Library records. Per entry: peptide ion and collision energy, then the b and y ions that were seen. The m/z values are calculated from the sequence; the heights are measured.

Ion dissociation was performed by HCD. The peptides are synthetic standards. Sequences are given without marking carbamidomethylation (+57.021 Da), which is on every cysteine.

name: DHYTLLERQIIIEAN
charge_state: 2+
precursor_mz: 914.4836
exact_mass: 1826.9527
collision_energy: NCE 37
mzs: [133.061, 204.098, 253.093, 416.156, 514.762, 517.204, 578.791, 630.288, 635.333, 691.875, 1028.516, 1156.575, 1269.659, 1311.763, 1382.743, 1412.811]
intensities: [187, 84, 999, 272, 52, 66, 367, 33, 135, 29, 39, 38, 38, 23, 27, 31]
label: ["y1", "y2", "b2", "b3", "b8++", "b4", "b9++", "b5", "b10++", "b11++", "b8", "b9", "b10", "y11", "b11", "y12"]

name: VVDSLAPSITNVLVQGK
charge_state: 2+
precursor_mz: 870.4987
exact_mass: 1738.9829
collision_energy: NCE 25
mzs: [147.113, 199.144, 204.134, 314.171, 332.193, 401.203, 431.261, 486.298, 514.287, 544.345, 578.340, 585.324, 613.859, 643.414, 670.401, 682.377, 713.917, 757.457, 769.409, 771.430, 858.504, 971.588, 983.541, 1058.620, 1097.584, 1155.673, 1196.652, 1226.710, 1309.736, 1339.794, 1408.805, 1426.826, 1536.863, 1541.853]
intensities: [2, 36, 33, 43, 64, 59, 40, 56, 111, 39, 82, 229, 55, 16, 3, 23, 3, 46, 4, 3, 65, 14, 2, 28, 3, 999, 13, 305, 5, 30, 7, 17, 5, 27]
label: ["y1", "b2", "y2", "b3", "y3", "b4", "y4", "y9++", "b5", "y5", "y11++", "b6", "y12++", "y6", "y13++", "b7", "y14++", "y7", "b8", "y15++", "y8", "y9", "b10", "y10", "b11", "y11", "b12", "y12", "b13", "y13", "b14", "y14", "b15", "y15"]

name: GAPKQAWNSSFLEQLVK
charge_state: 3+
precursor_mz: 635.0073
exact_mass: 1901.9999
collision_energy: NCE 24
mzs: [129.066, 147.113, 226.119, 246.181, 354.214, 359.265, 365.229, 370.198, 427.219, 438.763, 470.735, 482.272, 482.279, 487.324, 514.251, 525.795, 553.309, 582.817, 587.786, 616.366, 644.328, 675.856, 708.849, 729.451, 739.389, 772.878, 829.420, 839.452, 853.432, 876.519, 878.954, 887.978, 940.464, 963.551, 1027.496, 1050.583, 1164.626, 1174.564]
intensities: [142, 296, 14, 170, 29, 58, 83, 72, 286, 250, 417, 126, 126, 143, 84, 84, 214, 61, 74, 625, 78, 38, 66, 999, 316, 54, 101, 41, 199, 855, 176, 505, 66, 545, 115, 380, 142, 25]
label: ["b2", "y1", "b3", "y2", "b4", "y3", "y6++", "b7++", "b8++", "y7++", "b9++", "b5", "y8++", "y4", "b10++", "y9++", "b6", "y10++", "b11++", "y5", "b12++", "y11++", "b13++", "y6", "b7", "b14++", "b15++", "y14++", "b8", "y7", "b16++", "y15++", "b9", "y8", "b10", "y9", "y10", "b11"]

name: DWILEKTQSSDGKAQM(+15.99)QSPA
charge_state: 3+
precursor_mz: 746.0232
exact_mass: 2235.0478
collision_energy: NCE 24
mzs: [187.108, 274.140, 302.114, 415.198, 528.282, 854.894, 886.467, 911.436, 967.978, 981.965, 1014.525, 1025.481]
intensities: [999, 104, 356, 214, 57, 57, 51, 116, 164, 63, 39, 389]
label: ["y2", "y3", "b2", "b3", "b4", "y16++", "b7", "y17++", "y18++", "b17++", "b8", "b18++"]

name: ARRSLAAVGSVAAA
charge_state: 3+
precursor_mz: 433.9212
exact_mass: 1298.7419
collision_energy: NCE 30
mzs: [161.092, 232.129, 363.722, 413.256, 441.767, 471.279, 485.283, 534.817, 570.336, 605.854, 726.437, 969.559]
intensities: [231, 14, 31, 22, 68, 114, 602, 964, 999, 155, 14, 15]
label: ["y2", "y3", "b7++", "b8++", "b9++", "b4", "b10++", "b11++", "b12++", "b13++", "b7", "b10"]

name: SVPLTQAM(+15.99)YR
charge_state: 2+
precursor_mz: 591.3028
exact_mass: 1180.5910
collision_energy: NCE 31
mzs: [175.119, 187.108, 284.160, 338.182, 393.184, 485.218, 498.253, 556.255, 684.313, 785.361, 898.445, 995.498]
intensities: [137, 108, 28, 58, 34, 33, 999, 145, 149, 786, 204, 283]
label: ["y1", "b2", "b3", "y2", "y6++", "y3", "y8++", "y4", "y5", "y6", "y7", "y8"]